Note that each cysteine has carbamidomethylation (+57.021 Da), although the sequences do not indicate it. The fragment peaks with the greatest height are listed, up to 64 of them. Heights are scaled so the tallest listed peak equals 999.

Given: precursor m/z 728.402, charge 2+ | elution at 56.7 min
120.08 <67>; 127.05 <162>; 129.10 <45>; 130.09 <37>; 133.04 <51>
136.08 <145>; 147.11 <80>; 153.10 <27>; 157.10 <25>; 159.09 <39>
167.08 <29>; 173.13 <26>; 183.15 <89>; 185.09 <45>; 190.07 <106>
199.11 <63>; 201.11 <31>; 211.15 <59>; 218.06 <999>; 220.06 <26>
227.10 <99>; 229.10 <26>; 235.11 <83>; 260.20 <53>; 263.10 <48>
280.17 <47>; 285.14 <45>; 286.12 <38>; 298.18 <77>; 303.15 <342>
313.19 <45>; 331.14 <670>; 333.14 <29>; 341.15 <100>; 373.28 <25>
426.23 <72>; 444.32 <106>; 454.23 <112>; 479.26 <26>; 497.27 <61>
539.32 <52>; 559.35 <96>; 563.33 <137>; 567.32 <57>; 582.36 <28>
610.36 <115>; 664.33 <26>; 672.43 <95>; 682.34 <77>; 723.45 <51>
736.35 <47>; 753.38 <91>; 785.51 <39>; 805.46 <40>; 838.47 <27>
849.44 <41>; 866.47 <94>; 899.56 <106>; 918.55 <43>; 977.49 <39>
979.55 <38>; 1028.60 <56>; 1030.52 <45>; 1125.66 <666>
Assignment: CGIPENLIDALLK [firm]
Molecular formula: C64H110N16O20S; Share of listed intensity explained: 69%; Backbone bonds with an ion: 11 of 12; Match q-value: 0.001; Source protein: Succinyl-CoA:3-ketoacid coenzyme A transferase 1, mitochondrial (OXCT1, P55809); Species: Homo sapiens; Observed mass: 1454.789 Da; Specificity: one end was not made by the enzyme; Stretches of unproven order: C1-G2
Peaks accounted for: y1 147.11, y2 260.20, y3 373.28, y4 444.32, y5 559.35, y6 672.43, y7 785.51, y8 899.56, y9 1028.60, y10 1125.66, y10²⁺ 563.33, b2 218.06, b3 331.14, y1-H2O 129.10, y1-NH3 130.09, a1 133.04, a2 190.07, a3 303.15, internal IP-CO 183.15, internal PE-CO 199.11, internal IP 211.15, internal PE 227.10, internal PEN 341.15, internal IPEN 454.23, internal PENLI 567.32, internal PENLID 682.34

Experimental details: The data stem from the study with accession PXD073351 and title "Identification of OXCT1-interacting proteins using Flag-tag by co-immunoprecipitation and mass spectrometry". Sample source (organism): Homo sapiens. Sample conditions: strain: Huh7; material: cells; extract: Flag immunoprecipitate, in-gel trypsin digest. Protease for the digest: trypsin. Fragmentation: HCD; instrument: Q Exactive HF-X.